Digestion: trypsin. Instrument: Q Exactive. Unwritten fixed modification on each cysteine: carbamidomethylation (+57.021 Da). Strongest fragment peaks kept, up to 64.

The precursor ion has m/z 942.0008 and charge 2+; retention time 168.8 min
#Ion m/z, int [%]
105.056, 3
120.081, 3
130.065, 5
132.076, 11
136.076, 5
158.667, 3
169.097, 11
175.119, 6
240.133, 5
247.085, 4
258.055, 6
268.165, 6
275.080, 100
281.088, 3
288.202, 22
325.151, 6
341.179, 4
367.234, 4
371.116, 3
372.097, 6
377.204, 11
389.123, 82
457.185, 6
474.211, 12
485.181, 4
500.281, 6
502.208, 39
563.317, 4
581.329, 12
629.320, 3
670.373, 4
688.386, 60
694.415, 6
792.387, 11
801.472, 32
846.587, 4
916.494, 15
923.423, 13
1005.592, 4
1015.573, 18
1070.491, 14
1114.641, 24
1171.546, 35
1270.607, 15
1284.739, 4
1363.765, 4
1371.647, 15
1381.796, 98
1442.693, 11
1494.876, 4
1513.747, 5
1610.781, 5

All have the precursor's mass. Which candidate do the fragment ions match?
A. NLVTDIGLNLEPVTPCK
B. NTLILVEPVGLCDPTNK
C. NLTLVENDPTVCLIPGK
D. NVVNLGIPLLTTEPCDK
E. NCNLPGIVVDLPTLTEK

NCNLPGIVVDLPTLTEK, labeled E. Per candidate, the matched b and y ions number 0 for A, 0 for B, 1 for C, 0 for D and 12 for E.

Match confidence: 99%
Explained peaks: y3 = 377.204, y6 = 688.386, y7 = 801.472, y8 = 916.494, y9 = 1015.573, y10 = 1114.641, y12 = 1284.739, y13 = 1381.796, y14 = 1494.876, b2 = 275.080, b3 = 389.123, b4 = 502.208, y6-18 = 670.373, b2-17 = 258.055, b3-18 = 371.116, b3-17 = 372.097, b4-17 = 485.181, a2 = 247.085, a4 = 474.211, internal-LPG = 268.165, internal-PGIV = 367.234, internal-PGIVVD = 581.329